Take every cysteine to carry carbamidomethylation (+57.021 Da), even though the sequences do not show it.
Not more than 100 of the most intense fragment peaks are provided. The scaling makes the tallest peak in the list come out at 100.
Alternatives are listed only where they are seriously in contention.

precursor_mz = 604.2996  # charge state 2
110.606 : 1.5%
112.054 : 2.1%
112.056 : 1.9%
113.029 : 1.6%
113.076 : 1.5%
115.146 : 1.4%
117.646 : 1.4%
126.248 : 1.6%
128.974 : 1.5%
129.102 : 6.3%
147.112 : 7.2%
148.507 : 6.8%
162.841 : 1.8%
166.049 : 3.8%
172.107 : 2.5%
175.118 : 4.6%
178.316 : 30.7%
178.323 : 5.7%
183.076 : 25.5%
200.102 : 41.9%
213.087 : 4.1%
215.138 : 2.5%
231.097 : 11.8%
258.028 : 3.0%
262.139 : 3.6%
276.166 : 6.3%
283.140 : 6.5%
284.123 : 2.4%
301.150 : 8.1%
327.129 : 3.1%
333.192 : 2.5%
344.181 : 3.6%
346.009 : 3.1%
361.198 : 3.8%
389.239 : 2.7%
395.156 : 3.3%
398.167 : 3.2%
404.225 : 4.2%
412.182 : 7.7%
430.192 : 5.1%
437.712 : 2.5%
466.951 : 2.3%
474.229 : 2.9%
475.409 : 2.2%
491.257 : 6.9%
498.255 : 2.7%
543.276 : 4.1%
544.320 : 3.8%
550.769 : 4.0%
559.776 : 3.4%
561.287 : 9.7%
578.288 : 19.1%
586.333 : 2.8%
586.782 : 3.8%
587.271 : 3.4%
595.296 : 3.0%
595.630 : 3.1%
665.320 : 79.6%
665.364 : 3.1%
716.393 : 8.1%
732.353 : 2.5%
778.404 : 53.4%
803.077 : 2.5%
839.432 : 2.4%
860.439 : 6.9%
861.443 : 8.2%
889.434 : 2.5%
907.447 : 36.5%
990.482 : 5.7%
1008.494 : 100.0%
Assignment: AQTEISSSQTR
Estimated probability: 99%
PTMs: none
Calculated monoisotopic mass: 1206.5840 Da
Precursor error: +0.5 ppm
Explained intensity: 71%
Bonds covered: 9 of 10
Precursor neutral mass: 1206.585 Da
Order not shown by the fragments: A1-Q2
Identified fragments: 1008.49 = y9, 665.32 = y6, 778.40 = y7, 200.10 = b2, 907.45 = y8, 183.08 = b2-NH3, 578.29 = y5, 231.10 = int(TE), 301.15 = b3, 412.18 = b4-H2O, 491.26 = y4, 283.14 = b3-H2O, 276.17 = y2, 990.48 = y9-H2O, 430.19 = b4, 175.12 = y1, 404.23 = y3, 213.09 = int(TE-H2O), 543.28 = b5, 344.18 = int(TEI), 559.78 = y10-H2O++, 595.30 = precursor-H2O++, 474.23 = y4-NH3, 172.11 = a2, 889.43 = y8-H2O, 284.12 = b3-NH3

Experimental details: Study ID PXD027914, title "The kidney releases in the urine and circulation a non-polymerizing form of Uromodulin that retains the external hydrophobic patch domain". The sample: organism: Homo sapiens; method: Orbitrap Fusion Lumos, trypsin digest, EThcD. The protein sample was treated with trypsin for digestion. Which fragmentation method? HCD.